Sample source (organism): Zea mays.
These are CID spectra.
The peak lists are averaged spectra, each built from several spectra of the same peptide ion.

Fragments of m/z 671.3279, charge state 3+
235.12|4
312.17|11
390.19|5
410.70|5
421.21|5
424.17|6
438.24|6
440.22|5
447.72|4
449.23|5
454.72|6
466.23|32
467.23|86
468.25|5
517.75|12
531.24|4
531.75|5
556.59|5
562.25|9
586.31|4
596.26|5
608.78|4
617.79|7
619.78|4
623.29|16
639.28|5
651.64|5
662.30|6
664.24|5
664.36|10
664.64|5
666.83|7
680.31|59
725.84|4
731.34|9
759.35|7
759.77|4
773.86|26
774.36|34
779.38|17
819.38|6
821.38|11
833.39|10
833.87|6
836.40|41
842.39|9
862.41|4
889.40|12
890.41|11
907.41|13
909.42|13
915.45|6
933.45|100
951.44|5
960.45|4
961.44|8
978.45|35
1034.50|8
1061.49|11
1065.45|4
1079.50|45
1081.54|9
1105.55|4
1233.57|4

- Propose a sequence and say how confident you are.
  SAAVHPGEASATPGVGSSHHR
Confidence in the match: very strong

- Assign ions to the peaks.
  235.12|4 int(HP)
312.17|11 y2
390.19|5 y7^2+
410.70|5 b9^2+
421.21|5 none
424.17|6 none
438.24|6 a5
440.22|5 none
447.72|4 none
449.23|5 y3
454.72|6 none
466.23|32 b5
467.23|86 y9^2+
468.25|5 none
517.75|12 y10^2+
531.24|4 b12-H2O^2+
531.75|5 b12-H2O^2+ M+1
556.59|5 none
562.25|9 none
586.31|4 none
596.26|5 none
608.78|4 none
617.79|7 none
619.78|4 none
623.29|16 y5
639.28|5 none
651.64|5 none
662.30|6 y6-H2O
664.24|5 none
664.36|10 none
664.64|5 none
666.83|7 b15^2+
680.31|59 y6
725.84|4 none
731.34|9 b8-H2O
759.35|7 none
759.77|4 none
773.86|26 y16^2+
774.36|34 y16^2+ M+1
779.38|17 y7
819.38|6 y8-NH3
821.38|11 none
833.39|10 y17-H2O^2+
833.87|6 y17-NH3^2+
836.40|41 y8
842.39|9 y17^2+
862.41|4 none
889.40|12 b10-H2O
890.41|11 b10-H2O M+1
907.41|13 b10
909.42|13 none
915.45|6 y9-H2O
933.45|100 y9
951.44|5 none
960.45|4 b11-H2O
961.44|8 none
978.45|35 b11
1034.50|8 y10
1061.49|11 b12-H2O
1065.45|4 none
1079.50|45 b12
1081.54|9 none
1105.55|4 y11
1233.57|4 b14

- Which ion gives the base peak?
  Ion: y9. m/z: 933.45. Corresponds to the last 9 residues (PGVGSSHHR), charge 1+.